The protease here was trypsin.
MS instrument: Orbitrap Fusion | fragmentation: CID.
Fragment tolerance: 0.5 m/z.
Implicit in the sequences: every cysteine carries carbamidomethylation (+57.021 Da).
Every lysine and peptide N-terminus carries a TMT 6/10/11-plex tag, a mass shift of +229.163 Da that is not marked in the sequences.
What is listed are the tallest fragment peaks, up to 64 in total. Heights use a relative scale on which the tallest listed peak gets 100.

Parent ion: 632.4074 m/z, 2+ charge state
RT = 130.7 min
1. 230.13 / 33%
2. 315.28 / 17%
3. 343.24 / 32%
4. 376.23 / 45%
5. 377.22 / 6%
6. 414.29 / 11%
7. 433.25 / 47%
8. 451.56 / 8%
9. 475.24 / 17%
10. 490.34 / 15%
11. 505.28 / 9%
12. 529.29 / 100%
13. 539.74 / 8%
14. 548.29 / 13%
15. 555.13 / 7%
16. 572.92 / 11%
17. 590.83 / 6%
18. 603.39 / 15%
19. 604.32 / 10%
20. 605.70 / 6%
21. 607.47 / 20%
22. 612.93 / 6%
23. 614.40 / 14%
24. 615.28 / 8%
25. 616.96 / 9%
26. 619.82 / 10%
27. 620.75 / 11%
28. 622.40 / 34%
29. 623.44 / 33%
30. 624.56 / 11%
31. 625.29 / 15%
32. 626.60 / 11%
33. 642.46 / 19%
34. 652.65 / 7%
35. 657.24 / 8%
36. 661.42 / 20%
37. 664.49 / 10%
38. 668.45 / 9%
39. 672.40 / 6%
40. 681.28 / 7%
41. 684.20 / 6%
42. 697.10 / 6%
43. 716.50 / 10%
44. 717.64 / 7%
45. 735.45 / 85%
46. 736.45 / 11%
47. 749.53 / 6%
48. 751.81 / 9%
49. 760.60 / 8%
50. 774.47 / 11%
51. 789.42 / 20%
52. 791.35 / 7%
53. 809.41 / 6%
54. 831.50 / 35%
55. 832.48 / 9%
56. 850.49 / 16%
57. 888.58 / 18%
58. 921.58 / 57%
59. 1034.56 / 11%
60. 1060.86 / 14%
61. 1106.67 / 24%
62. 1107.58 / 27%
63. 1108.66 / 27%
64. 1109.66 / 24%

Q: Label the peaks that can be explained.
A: y1 +K = 376.23, y2 +V = 475.24, y3 +F = 622.40, y4 +I = 735.45, y5 +D = 850.49, y6 +A = 921.58, b1 +I = 343.24, b2 +A = 414.29, b3 +D = 529.29, b4 +I = 642.46, b5 +F = 789.42, b6 +V = 888.58, a1 = 315.28, a4 = 614.40, y1 M+1 = 377.22, y4 M+1 = 736.45

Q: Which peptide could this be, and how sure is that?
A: {"IADIFVK": 0.99}

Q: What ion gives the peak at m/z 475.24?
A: Assignment for m/z 475.24: y2, i.e. the last 2 residues (VK), charge 1+.

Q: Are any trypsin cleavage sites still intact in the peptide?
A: No missed cleavages.

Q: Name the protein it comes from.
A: FYVE, RhoGEF and PH domain-containing protein 6 (FGD6, Q6ZV73), residues 952 to 958.

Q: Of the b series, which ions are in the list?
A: b1, b2, b3, b4, b5 and b6.